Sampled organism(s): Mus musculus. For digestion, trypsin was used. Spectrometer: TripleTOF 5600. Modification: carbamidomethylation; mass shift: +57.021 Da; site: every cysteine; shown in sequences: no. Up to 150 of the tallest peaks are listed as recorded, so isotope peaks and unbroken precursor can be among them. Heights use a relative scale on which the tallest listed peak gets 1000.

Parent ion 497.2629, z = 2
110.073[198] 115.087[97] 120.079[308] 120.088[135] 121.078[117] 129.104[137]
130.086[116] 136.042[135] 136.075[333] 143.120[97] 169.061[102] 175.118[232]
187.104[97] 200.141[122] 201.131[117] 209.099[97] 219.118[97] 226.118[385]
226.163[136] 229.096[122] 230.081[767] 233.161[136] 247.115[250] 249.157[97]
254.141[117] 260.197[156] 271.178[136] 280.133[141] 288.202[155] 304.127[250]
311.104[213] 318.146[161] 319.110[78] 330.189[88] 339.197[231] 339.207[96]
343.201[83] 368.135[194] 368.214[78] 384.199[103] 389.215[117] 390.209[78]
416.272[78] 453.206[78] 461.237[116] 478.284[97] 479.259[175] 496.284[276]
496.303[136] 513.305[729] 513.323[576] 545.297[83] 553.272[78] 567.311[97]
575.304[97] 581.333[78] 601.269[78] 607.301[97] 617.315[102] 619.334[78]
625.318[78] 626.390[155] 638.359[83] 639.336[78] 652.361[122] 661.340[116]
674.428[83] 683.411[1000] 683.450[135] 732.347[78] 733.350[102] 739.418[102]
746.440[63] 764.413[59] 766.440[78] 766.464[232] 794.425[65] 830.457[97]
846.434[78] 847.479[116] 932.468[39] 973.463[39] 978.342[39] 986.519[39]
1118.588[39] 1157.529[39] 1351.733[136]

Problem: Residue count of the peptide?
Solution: Its length is 8 residues.

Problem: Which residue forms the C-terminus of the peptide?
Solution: R, that is, arginine.

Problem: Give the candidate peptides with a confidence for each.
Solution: YM[Oxidation]GIPQIR
Chance of being right: 0.99
Not ruled out: nothing close

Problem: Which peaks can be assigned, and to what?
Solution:
* 136.08 = Y immonium
* 175.12 = y1
* 271.18 = y2-17
* 288.20 = y2
* 304.13 = b3-64
* 311.10 = b2
* 318.15 = internal M[Oxidation]GI
* 513.32 = y4
* 626.39 = y5
* 683.41 = y6
* 830.46 = y7

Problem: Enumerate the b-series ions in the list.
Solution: b2.